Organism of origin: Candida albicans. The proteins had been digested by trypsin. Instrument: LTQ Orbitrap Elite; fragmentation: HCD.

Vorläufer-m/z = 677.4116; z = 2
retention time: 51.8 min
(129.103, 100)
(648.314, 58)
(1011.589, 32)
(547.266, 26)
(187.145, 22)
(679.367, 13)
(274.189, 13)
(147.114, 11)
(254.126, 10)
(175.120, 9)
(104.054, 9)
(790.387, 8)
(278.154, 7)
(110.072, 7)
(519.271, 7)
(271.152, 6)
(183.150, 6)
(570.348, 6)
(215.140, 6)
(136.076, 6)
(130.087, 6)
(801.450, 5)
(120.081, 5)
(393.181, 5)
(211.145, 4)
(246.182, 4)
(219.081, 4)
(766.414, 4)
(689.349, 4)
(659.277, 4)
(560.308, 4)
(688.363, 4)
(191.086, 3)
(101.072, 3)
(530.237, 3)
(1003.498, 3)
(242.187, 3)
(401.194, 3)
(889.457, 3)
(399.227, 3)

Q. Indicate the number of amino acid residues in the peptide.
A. Residue count: 12.

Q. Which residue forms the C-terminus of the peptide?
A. K = lysine.

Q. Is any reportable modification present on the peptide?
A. No, nothing to report.

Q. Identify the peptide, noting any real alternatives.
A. TLKPIIQANEVK
Estimated confidence: secure
Could also be: none in contention

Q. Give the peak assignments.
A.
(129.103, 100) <y1-18>
(648.314, 58) <none>
(1011.589, 32) <y9>
(547.266, 26) <none>
(187.145, 22) <a2>
(679.367, 13) <none>
(274.189, 13) <none>
(147.114, 11) <y1>
(254.126, 10) <none>
(175.120, 9) <none>
(104.054, 9) <none>
(790.387, 8) <none>
(278.154, 7) <none>
(110.072, 7) <none>
(519.271, 7) <none>
(271.152, 6) <none>
(183.150, 6) <none>
(570.348, 6) <y10(2+)>
(215.140, 6) <b2>
(136.076, 6) <none>
(130.087, 6) <y1-17>
(801.450, 5) <y7>
(120.081, 5) <none>
(393.181, 5) <none>
(211.145, 4) <none>
(246.182, 4) <y2>
(219.081, 4) <none>
(766.414, 4) <none>
(689.349, 4) <none>
(659.277, 4) <none>
(560.308, 4) <y5>
(688.363, 4) <y6>
(191.086, 3) <none>
(101.072, 3) <imm. Q>
(530.237, 3) <none>
(1003.498, 3) <none>
(242.187, 3) <none>
(401.194, 3) <none>
(889.457, 3) <none>
(399.227, 3) <none>

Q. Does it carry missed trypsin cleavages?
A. Missed cleavages: none.